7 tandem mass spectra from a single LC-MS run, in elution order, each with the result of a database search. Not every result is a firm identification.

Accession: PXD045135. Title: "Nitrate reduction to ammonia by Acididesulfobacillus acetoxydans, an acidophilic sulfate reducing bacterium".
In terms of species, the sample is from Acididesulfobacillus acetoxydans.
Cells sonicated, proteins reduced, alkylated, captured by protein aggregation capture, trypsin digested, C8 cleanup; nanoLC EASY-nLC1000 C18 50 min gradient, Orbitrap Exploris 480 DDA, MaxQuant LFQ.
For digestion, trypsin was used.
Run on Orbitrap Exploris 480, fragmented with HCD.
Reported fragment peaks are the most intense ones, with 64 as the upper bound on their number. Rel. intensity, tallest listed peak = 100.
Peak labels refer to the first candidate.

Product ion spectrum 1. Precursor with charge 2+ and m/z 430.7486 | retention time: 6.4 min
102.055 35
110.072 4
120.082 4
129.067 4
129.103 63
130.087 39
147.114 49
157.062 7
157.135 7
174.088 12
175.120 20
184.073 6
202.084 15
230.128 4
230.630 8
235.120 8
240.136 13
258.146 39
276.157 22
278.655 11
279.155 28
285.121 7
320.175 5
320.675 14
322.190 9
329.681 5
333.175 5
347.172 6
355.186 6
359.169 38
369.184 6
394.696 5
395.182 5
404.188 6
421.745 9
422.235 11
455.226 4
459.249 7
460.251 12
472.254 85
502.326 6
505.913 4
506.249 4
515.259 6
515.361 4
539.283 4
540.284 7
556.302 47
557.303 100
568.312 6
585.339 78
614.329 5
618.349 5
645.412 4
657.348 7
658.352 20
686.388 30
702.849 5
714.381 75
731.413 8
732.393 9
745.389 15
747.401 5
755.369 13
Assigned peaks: 147.114 (y1 +K); 276.157 (y2 +E); 502.326 (y4 +LI); 359.169 (b3 +RSD); 472.254 (b4 +L); 585.339 (b5 +I); 714.381 (b6 +E); 129.103 (y1-H2O); 130.087 (y1-NH3); 258.146 (y2-H2O); 455.226 (b4-NH3); 568.312 (b5-NH3); 686.388 (a6); 421.745 (p-H2O^2+); 422.235 (p-NH3^2+); 102.055 (E immonium)
Candidate sequences:
#1 RSDLIEK: 0.90
Mods: none | Intensity explained: 53% | Observed mass: 859.483 Da | Order not fixed by the main ion series: R1-D3

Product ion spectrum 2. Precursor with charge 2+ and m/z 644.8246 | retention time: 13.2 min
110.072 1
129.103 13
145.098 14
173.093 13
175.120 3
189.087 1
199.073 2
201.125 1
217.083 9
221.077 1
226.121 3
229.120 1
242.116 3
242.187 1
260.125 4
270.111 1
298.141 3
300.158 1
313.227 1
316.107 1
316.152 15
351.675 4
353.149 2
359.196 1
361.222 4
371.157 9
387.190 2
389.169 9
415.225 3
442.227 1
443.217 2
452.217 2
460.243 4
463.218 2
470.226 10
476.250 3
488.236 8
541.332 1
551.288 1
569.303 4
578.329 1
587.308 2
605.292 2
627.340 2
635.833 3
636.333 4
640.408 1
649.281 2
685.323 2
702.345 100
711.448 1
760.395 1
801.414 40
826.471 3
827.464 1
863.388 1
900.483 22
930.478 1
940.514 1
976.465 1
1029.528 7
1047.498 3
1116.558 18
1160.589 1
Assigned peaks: 175.120 (y1 +R); 361.222 (y3 +VS); 476.250 (y4 +D); 605.292 (y5 +E); 702.345 (y6 +P); 351.675 (y6^2+); 801.414 (y7 +V); 900.483 (y8 +V); 1029.528 (y9 +E); 1116.558 (y10 +S); 173.093 (b2 +TA); 260.125 (b3 +S); 389.169 (b4 +E); 488.236 (b5 +V); 587.308 (b6 +V); 685.323 (y6-NH3); 442.227 (y8-NH3^2+); 242.116 (b3-H2O); 371.157 (b4-H2O); 470.226 (b5-H2O); 145.098 (a2); 460.243 (a5); 189.087 (int SE-CO); 199.073 (int SE-H2O); 201.125 (int EV-CO); 217.083 (int SE); 229.120 (int EV); 298.141 (int SEV-H2O); 316.152 (int SEV); 387.190 (int ASEV)
Candidate sequences:
#1 TASEVVPEDVSR: 0.99
Mods: none | Intensity explained: 81% | Observed mass: 1287.635 Da | Order not fixed by the main ion series: T1-A2, V10-S11

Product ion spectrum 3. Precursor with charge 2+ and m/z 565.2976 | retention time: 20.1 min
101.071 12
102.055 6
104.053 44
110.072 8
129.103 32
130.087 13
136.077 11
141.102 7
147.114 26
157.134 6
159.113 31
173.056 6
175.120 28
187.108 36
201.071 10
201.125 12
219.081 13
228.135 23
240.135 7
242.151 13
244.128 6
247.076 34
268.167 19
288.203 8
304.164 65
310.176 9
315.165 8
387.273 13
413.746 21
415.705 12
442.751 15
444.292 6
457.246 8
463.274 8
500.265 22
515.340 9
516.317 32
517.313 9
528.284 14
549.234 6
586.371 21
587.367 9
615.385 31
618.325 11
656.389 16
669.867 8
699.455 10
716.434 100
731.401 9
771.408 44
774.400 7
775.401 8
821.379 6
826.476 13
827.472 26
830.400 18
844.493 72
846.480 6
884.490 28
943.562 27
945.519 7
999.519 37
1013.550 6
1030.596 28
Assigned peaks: 175.120 (y1 +R); 288.203 (y2 +I); 387.273 (y3 +V); 444.292 (y4 +G); 515.340 (y5 +A); 586.371 (y6 +A); 699.455 (y7 +L); 173.056 (b2 +GD); 528.284 (y10-NH3^2+); 102.055 (E immonium)
Candidate sequences:
#1 GDEELAAGVIR: 0.90
Mods: none | Intensity explained: 10% | Observed mass: 1128.581 Da | Order not fixed by the main ion series: G1-D2
Further peaks fit a co-eluting peptide: VSVQTVEVIR (2+, m/z 565.33): 187.108 (b2); 516.317 (y4); 615.385 (y5); 716.434 (y6); 844.493 (y7); 943.562 (y8); 1030.596 (y9)

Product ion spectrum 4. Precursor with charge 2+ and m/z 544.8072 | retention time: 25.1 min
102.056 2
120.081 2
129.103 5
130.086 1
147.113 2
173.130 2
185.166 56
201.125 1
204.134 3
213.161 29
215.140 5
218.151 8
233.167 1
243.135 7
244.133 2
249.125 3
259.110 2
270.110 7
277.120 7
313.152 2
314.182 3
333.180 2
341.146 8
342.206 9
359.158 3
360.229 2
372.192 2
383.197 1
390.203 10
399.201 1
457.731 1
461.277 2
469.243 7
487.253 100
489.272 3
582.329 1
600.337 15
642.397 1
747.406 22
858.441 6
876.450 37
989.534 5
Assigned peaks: 147.113 (y1 +K); 218.151 (y2 +A); 333.180 (y3 +D); 390.203 (y4 +G); 487.253 (y5 +P); 244.133 (y5^2+); 600.337 (y6 +I); 747.406 (y7 +F); 876.450 (y8 +E); 989.534 (y9 +L); 213.161 (b2 +VL); 342.206 (b3 +E); 489.272 (b4 +F); 129.103 (y1-H2O); 130.086 (y1-NH3); 201.125 (y2-NH3); 372.192 (y4-H2O); 469.243 (y5-H2O); 582.329 (y6-H2O); 858.441 (y8-H2O); 185.166 (a2); 461.277 (a4); 215.140 (int LE-CO); 243.135 (int LE); 249.125 (int EF-CO); 259.110 (int EF-H2O); 270.110 (int PGD); 277.120 (int EF); 341.146 (int PGDA); 383.197 (int IPGD); 102.056 (E immonium); 120.081 (F immonium)
Candidate sequences:
#1 VLEFIPGDAK: 0.99
Mods: none | Intensity explained: 95% | Observed mass: 1087.600 Da | Order not fixed by the main ion series: none

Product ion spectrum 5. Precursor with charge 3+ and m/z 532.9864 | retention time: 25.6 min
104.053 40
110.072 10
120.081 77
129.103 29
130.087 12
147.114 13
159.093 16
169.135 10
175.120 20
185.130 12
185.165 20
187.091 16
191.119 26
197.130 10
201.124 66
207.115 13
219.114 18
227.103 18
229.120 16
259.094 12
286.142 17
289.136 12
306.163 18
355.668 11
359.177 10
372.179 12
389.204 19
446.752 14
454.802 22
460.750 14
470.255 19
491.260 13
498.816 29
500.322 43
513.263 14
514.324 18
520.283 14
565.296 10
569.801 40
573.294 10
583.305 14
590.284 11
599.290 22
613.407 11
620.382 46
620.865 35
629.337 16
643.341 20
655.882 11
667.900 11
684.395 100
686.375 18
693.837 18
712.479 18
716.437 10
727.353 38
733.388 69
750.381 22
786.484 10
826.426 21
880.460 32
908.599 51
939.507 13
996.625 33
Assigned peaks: 147.114 (y1 +K); 500.322 (y4 +PQK); 613.407 (y5 +I); 712.479 (y6 +V); 908.599 (y8 +PV); 454.802 (y8^2+); 219.114 (b2 +FA); 590.284 (b5 +EEI); 129.103 (y1-H2O); 130.087 (y1-NH3); 716.437 (y13-H2O^2+); 191.119 (a2); 372.179 (int EEI); 120.081 (F immonium)
Candidate sequences:
#1 FAEEIVPVVIPQKK: 0.99
Mods: none | Intensity explained: 24% | Observed mass: 1595.937 Da | Order not fixed by the main ion series: F1-A2, E3-I5, P7-V8, P11-K13
Further peaks fit a co-eluting peptide: IGAGHLHPHFAFVDPELVQESHAR (5+, m/z 533.68): 175.120 (y1); 599.290 (y5); 686.375 (b7); 727.353 (y6); 826.426 (y7); 939.507 (y8)

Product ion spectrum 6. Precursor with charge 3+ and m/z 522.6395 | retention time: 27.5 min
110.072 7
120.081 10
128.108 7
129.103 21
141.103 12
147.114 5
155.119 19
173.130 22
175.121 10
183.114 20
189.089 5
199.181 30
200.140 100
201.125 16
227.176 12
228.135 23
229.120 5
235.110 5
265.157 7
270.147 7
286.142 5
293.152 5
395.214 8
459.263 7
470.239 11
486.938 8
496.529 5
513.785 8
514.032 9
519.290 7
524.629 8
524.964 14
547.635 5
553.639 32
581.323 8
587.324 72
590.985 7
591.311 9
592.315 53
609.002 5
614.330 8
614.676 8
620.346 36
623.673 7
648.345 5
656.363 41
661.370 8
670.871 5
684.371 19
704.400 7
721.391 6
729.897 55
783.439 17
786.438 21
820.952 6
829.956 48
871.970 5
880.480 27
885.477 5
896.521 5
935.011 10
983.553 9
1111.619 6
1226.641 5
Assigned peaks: 147.114 (y1 +K); 470.239 (y4 +HGE); 684.371 (y6 +TI); 783.439 (y7 +V); 896.521 (y8 +L); 983.553 (y9 +S); 1111.619 (y11 +GA); 1226.641 (y12 +D); 227.176 (b2 +LL); 129.103 (y1-H2O); 519.290 (y10-NH3^2+); 661.370 (y13-H2O^2+); 199.181 (a2); 110.072 (H immonium)
Candidate sequences:
#1 LLLDGASLVTIHGEK: 0.90
Mods: none | Intensity explained: 16% | Observed mass: 1564.897 Da | Order not fixed by the main ion series: G5-A6, T10-I11, H12-E14

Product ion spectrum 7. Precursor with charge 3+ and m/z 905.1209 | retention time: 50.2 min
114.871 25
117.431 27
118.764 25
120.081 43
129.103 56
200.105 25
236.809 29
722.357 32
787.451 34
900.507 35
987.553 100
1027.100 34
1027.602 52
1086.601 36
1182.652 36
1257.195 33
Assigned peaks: 900.507 (y7); 987.553 (y8 +S); 1086.601 (y9 +V); 120.081 (F immonium)
Candidate sequences:
#1 YGQDNAGSKMGLEEFVSLIQEEIR: 0.60
#2 another sequence or form: 0.40
Observed mass: 2712.341 Da